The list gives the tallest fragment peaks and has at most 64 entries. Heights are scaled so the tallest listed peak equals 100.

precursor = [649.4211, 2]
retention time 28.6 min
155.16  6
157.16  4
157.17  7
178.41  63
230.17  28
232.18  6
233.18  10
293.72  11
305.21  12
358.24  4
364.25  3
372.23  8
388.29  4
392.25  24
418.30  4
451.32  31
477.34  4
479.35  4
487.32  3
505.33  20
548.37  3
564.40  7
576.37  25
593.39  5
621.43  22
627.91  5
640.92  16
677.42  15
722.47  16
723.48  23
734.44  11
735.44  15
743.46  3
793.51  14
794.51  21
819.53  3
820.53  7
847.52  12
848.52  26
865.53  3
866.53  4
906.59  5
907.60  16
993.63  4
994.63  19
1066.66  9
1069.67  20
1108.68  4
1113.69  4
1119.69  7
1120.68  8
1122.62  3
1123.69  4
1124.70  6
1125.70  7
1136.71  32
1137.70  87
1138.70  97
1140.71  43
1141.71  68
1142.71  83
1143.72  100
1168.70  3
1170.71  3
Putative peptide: (tmtpro)-SIAGTIK(tmtpro)
Probability: 55%
Alternative assignments: (tmtpro)-SIATGIK(tmtpro), probability 40%
Labelled peaks (top candidate): 305.21: cleaved tag, 364.25: a1, 392.25: b1, 451.32: y1, 477.34: a2, 487.32: b2-H2O, 505.33: b2, 548.37: a3, 564.40: y2, 576.37: b3, 722.47: y4, 734.44: b5, 793.51: y5, 819.53: a6, 847.52: b6, 906.59: y6

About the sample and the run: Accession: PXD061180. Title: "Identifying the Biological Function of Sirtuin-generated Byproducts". The sample was taken from Homo sapiens. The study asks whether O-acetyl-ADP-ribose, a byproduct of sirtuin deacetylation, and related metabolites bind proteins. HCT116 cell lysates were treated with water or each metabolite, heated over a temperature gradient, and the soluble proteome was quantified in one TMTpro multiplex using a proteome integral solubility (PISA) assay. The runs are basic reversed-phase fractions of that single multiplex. Sample details: strain: HCT116; material: cell lysate; extract: soluble fraction after 48-58 °C heat gradient; multiplexed treatments: water control, O-acetyl-ADP-ribose, ADP-ribose, nicotinamide, NAD, AMP (1 mM each). Digestion protease: trypsin. Instrument: Orbitrap Fusion Lumos (fragmentation by HCD).